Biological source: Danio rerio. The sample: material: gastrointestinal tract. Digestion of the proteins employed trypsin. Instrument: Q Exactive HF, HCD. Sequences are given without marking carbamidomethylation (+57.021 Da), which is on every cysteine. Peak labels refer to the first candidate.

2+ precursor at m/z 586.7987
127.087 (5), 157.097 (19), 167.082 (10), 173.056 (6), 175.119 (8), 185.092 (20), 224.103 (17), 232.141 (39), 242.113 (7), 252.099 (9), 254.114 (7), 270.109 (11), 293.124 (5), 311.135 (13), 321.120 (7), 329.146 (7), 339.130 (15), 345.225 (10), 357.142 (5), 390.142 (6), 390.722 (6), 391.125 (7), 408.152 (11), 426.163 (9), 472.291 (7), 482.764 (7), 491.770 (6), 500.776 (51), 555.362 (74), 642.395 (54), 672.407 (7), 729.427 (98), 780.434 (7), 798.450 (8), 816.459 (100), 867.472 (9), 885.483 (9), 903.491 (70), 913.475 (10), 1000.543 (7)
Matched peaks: 175.119 -> y1+; 232.141 -> y2+; 345.225 -> y3+; 555.362 -> y5+; 642.395 -> y6+; 729.427 -> y7+; 816.459 -> y8+; 903.491 -> y9+; 1000.543 -> y10+; 500.776 -> y10++; 173.056 -> b2+; 270.109 -> b3+; 357.142 -> b4+; 798.450 -> y8-H2O+; 885.483 -> y9-H2O+; 491.770 -> y10-H2O++; 252.099 -> b3-H2O+; 339.130 -> b4-H2O+; 426.163 -> b5-H2O+; 242.113 -> a3+; 329.146 -> a4+; 157.097 -> internal PS-CO; 167.082 -> internal PS-H2O; 185.092 -> internal PS
Call: DGPSSSSPLIGR
Conf.: 99%
Calculated monoisotopic mass: 1171.5833 Da | Precursor mass error: -0.4 ppm | Cleavages seen: 9 of 11 | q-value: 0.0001 | Protein match: Cubilin (cubn, A0A8M9PME6) | Position in protein: 885-896 | Species: Danio rerio | Neutral mass: 1171.583 Da